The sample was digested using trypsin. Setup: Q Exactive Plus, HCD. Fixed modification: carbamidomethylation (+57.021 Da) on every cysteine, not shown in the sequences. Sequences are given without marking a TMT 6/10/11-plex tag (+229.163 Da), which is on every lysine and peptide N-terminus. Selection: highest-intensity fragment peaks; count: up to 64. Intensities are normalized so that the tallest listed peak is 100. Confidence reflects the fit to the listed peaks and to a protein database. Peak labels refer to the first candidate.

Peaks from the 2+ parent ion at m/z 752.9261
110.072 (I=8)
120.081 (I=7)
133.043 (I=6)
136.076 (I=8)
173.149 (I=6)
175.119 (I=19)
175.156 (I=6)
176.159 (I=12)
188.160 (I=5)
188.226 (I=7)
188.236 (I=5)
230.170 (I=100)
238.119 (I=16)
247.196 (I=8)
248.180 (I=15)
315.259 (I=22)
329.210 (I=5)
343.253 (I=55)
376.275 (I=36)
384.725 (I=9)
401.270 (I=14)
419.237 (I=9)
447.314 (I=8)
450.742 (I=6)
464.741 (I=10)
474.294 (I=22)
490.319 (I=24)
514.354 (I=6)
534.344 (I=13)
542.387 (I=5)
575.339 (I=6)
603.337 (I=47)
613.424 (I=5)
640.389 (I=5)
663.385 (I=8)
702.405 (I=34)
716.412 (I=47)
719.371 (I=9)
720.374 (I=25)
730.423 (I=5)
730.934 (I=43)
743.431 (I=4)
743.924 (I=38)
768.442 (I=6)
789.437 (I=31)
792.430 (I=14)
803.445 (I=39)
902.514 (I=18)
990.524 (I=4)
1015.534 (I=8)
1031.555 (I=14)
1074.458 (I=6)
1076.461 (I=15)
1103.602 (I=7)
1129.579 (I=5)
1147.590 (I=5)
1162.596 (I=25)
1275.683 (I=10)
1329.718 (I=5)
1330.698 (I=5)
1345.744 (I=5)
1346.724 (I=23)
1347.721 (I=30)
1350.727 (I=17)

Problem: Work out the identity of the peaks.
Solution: 376.28 is y1 +K; 490.32 is y2 +N; 716.41 is y4 +PE; 803.45 is y5 +S; 902.51 is y6 +V; 1031.56 is y7 +E; 1162.60 is y8 +M; 343.25 is b1 +L; 474.29 is b2 +M; 603.34 is b3 +E; 702.41 is b4 +V; 789.44 is b5 +S; 1015.53 is b7 +PE; 1129.58 is b8 +N; 315.26 is a1; 575.34 is a3; 743.92 is precursor-18(2+); 230.17 is whole tag

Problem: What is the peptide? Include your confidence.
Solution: LMEVSPENK (99%)

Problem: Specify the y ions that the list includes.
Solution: y1, y2, y4, y5, y6, y7 and y8.

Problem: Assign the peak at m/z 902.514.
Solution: Identity of m/z 902.514: y6 - the last 6 residues (VSPENK), charge 1+.

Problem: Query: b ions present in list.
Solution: b1, b2, b3, b4, b5, b7 and b8.

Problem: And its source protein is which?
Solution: EAL domain-containing protein (DQK91_01495, A0A6P1ZLF3), residues 802 to 810.